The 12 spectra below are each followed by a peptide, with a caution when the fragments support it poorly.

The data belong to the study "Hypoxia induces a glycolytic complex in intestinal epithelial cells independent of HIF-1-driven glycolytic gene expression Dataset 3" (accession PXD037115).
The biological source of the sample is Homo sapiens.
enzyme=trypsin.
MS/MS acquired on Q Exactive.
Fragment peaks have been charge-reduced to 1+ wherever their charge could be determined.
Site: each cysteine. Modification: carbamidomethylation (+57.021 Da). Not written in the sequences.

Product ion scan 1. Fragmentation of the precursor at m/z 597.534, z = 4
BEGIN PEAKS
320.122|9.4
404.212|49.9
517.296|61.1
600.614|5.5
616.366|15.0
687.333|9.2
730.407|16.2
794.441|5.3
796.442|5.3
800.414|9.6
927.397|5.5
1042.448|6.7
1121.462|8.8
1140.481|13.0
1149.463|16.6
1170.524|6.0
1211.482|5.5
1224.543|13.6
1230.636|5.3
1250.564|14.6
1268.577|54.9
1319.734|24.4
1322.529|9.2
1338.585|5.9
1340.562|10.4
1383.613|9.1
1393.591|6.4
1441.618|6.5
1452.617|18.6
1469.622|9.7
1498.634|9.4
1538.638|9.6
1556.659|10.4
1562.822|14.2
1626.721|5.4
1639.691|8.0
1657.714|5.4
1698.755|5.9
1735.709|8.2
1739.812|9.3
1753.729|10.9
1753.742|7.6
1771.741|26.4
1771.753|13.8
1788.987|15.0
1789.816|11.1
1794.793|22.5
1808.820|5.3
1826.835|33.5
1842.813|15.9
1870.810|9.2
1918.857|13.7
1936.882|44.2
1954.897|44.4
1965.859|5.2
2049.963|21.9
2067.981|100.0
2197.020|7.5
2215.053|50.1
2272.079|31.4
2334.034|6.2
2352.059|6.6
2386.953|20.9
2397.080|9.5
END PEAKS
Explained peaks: no assignments
Best candidate: unassigned

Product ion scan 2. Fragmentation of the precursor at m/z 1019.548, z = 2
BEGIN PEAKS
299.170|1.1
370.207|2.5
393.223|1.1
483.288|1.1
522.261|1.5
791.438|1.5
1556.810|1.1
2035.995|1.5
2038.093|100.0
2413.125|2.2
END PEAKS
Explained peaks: 299.17 b3; 370.21 b4; 393.22 y3; 483.29 b5; 522.26 y4; 791.44 y7; 2038.09 parent
Best candidate: GQLALFSVSDKTGLVEFAR
Chance of being right: 0.90
Also possible: none in contention
Mods: none | Molecular formula: C92H148N24O28 | Monoisotopic mass: 2037.0895 Da | Order taken from the database: G1-L3, F6-T12, G13-V15, F17-R19

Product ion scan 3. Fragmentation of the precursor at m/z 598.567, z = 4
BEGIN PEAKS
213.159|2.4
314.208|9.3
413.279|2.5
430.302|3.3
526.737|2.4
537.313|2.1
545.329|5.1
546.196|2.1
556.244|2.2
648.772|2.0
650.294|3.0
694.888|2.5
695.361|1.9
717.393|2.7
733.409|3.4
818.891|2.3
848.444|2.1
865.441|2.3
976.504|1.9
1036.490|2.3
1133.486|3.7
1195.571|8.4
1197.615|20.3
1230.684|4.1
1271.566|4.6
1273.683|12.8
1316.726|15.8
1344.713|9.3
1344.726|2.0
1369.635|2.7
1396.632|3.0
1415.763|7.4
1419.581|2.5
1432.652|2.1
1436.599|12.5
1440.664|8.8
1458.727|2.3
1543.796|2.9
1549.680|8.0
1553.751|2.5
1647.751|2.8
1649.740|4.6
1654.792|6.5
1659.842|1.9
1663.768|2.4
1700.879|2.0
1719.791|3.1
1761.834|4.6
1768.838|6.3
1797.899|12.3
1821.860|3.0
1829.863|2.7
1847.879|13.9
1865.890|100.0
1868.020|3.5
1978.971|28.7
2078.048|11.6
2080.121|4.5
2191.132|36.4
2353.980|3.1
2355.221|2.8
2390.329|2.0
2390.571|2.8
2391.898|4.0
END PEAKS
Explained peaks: no assignments
Best candidate: unassigned

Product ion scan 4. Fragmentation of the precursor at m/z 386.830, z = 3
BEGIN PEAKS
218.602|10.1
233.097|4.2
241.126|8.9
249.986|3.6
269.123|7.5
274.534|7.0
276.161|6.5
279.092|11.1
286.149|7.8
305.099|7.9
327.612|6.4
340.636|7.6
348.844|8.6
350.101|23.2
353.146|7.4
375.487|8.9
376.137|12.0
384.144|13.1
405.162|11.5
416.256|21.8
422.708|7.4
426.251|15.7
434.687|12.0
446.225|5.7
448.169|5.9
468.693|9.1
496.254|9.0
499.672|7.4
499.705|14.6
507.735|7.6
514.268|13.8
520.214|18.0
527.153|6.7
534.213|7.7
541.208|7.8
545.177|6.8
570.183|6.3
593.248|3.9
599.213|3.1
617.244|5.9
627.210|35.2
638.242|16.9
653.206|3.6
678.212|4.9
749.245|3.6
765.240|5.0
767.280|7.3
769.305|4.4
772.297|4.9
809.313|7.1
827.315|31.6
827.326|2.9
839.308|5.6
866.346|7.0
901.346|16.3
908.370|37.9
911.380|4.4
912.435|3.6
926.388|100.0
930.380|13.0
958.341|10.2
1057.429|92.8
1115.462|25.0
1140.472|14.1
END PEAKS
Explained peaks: 233.10 b2; 286.15 y2-NH3; 353.15 y8 3+; 405.16 y6-H2O 2+; 416.26 y3; 514.27 y4-NH3; 520.21 y8-H2O 2+; 809.31 y6-H2O; 827.33 y6; 908.37 y7-H2O; 926.39 y7; 1057.43 y8
Best candidate: TMVEEDLQR + a calcium ion in place of two protons (+37.947 Da) (site open)
Chance of being right: 0.85
Also possible: none in contention

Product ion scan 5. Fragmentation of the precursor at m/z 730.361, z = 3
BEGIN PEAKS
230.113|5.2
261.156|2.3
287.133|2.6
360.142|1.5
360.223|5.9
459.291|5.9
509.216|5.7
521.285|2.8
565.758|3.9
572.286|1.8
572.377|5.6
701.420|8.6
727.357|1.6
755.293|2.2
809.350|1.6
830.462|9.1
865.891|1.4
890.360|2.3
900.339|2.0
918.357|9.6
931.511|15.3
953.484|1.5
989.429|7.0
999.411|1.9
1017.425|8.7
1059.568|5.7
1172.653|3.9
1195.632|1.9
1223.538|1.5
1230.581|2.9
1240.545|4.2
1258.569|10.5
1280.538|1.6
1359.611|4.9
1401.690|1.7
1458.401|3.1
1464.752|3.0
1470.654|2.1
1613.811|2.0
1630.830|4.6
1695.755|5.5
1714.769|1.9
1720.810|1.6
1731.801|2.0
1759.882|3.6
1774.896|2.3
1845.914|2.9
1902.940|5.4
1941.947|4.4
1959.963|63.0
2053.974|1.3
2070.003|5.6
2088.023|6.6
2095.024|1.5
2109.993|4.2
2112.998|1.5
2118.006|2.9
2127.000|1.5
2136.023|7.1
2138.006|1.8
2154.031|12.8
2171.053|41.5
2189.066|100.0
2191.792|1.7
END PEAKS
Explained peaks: no assignments
Best candidate: no reliable match

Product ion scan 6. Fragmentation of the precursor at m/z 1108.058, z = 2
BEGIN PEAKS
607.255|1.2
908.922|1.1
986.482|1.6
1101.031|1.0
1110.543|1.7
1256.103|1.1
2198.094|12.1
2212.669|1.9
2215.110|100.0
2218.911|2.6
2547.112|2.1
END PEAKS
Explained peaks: 607.26 b5-NH3; 986.48 y8; 2215.11 parent
Best candidate: QNAFYEILHLPNLTEEQR
Chance of being right: 0.50
Also possible: none in contention

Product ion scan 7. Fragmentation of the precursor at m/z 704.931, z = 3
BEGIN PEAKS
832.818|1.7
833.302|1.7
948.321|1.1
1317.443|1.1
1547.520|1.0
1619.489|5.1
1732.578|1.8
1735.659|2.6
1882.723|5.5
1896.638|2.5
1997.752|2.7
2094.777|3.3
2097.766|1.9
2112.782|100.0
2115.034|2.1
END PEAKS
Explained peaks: 832.82 y12 2+; 1619.49 b12; 1732.58 b13; 1735.66 y13; 1882.72 y14; 1997.75 y15; 2112.78 parent
Best candidate: DDFAYCLNCFCDLYAK + a calcium ion in place of two protons (+37.947 Da) (site open)
Chance of being right: 0.40
Also possible: none in contention

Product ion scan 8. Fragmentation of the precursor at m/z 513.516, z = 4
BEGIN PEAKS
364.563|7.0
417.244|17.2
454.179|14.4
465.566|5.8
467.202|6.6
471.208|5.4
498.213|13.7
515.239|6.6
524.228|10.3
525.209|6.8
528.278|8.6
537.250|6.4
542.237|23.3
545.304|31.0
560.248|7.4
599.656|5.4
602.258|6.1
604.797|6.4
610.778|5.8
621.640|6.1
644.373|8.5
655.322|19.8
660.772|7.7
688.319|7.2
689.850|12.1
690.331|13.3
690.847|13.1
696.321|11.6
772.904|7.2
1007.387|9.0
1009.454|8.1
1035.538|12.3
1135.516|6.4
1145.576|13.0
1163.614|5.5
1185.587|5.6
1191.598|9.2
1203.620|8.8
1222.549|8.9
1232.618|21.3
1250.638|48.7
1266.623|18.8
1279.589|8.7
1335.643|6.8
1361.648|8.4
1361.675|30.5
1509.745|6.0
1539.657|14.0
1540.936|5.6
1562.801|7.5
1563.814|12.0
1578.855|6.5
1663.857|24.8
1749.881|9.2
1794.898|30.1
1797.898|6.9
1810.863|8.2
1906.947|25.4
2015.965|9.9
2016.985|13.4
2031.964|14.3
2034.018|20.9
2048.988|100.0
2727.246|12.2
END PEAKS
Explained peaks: no assignments
Best candidate: unidentified

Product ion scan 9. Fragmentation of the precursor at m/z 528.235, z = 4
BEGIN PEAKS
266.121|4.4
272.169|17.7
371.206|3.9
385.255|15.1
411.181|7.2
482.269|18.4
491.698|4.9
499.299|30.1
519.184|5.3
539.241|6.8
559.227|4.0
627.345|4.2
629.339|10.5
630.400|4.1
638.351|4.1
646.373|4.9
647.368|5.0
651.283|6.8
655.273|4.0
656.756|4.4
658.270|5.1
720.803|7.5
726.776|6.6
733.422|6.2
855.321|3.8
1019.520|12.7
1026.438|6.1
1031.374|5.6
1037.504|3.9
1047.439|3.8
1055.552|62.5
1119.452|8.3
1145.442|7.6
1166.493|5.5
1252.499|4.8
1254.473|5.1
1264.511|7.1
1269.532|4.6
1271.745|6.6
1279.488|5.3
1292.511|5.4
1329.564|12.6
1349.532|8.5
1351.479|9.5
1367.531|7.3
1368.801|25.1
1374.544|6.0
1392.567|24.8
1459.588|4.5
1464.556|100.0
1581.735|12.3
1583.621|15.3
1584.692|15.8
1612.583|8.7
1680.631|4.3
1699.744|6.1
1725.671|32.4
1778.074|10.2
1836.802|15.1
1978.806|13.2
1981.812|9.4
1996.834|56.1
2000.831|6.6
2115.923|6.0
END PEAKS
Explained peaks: 272.17 y2; 385.26 y3; 411.18 b3; 482.27 y4-NH3; 491.70 b7 2+; 499.30 y4; 539.24 b4; 629.34 y5-NH3; 646.37 y5; 720.80 y11-H2O 2+; 1145.44 b8; 1264.51 a9; 1292.51 b9; 1349.53 b10; 1464.56 b11; 1699.74 y13; 1725.67 b13; 1836.80 y14; 1978.81 y15-H2O; 1996.83 y15
Best candidate: ICHQIEYYFGDFNLPR + a potassium ion in place of a proton (+37.956 Da) (site open)
Chance of being right: 0.90
Also possible: none in contention

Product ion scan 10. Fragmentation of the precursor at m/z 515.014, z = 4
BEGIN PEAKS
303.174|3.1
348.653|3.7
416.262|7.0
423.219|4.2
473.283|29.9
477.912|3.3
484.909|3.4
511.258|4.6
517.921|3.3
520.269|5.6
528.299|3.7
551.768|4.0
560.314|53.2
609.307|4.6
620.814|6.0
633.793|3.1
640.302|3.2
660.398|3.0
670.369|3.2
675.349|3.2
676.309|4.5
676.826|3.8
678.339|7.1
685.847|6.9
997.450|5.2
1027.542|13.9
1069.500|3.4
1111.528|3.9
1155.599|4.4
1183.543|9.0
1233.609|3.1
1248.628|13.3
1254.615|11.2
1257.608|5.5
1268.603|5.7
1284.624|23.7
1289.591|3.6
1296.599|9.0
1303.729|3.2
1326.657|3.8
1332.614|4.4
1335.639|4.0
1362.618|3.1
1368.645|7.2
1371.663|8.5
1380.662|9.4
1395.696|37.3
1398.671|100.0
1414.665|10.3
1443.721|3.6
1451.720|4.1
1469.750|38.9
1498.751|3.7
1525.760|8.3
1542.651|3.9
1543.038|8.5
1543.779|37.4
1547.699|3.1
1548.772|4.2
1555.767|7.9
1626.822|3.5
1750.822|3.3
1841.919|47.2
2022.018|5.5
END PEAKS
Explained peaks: 303.17 y2; 416.26 y3; 473.28 y4; 560.31 y5; 1284.62 b11; 1296.60 y11; 1380.66 b12-H2O; 1398.67 b12; 1841.92 y16
Best candidate: SKFALITWIGENVSGLQR and a calcium ion in place of two protons (+37.947 Da), position not fixed by the fragments
Chance of being right: 0.90
Also possible: none in contention

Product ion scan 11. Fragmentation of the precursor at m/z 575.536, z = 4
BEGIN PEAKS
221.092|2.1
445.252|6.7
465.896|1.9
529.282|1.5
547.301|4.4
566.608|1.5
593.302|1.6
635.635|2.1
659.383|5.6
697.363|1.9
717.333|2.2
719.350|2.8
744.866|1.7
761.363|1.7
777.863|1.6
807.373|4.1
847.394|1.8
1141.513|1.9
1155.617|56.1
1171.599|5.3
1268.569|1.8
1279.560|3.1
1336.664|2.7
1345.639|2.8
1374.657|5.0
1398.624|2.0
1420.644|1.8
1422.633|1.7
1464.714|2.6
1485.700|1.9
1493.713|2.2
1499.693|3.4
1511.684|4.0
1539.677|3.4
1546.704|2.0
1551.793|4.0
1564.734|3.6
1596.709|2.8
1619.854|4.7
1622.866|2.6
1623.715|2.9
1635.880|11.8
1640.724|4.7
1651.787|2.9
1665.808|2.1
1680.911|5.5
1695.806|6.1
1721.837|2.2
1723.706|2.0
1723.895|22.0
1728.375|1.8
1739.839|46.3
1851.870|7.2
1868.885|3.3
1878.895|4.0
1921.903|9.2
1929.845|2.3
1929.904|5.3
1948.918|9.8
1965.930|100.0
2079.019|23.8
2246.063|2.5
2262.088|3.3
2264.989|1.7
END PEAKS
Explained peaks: no assignments
Best candidate: no confident match

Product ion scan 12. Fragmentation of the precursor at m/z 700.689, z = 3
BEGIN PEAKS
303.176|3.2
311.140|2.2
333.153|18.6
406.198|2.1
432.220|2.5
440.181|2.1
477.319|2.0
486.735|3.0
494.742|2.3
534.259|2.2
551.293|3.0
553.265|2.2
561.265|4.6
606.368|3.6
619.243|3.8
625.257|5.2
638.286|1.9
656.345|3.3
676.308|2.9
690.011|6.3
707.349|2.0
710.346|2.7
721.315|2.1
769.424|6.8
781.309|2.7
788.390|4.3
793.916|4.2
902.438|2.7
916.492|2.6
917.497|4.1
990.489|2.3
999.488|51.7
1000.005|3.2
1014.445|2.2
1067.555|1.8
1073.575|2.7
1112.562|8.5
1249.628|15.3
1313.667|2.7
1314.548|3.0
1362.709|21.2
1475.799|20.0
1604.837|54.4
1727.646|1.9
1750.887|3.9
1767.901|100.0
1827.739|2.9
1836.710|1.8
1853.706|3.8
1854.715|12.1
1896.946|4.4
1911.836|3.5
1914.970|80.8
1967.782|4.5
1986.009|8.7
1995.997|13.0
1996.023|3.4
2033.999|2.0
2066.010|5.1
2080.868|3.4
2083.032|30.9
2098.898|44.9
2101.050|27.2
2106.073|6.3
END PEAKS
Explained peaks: 303.18 y2; 311.14 int(FY); 333.15 b3; 406.20 int(YEI); 432.22 y3; 440.18 int(FYE); 477.32 int(ILHL); 494.74 b8 2+; 551.29 b9 2+; 553.27 int(FYEI); 561.27 y4; 625.26 b5; 721.32 b6-NH3; 788.39 y6; 793.92 y13-H2O 2+; 902.44 y7; 999.49 y8; 1112.56 y9; 1249.63 y10; 1362.71 y11; 1475.80 y12; 1604.84 y13; 1750.89 y14-NH3; 1767.90 y14; 1896.95 y15-H2O; 1914.97 y15; 1986.01 y16
Best candidate: NAFYEILHLPNLNEEQR
Chance of being right: 0.99
Also possible: none in contention
Mods: none | Molecular formula: C94H142N26O29 | Monoisotopic mass: 2099.0436 Da | Order taken from the database: L12-N13, Q16-R17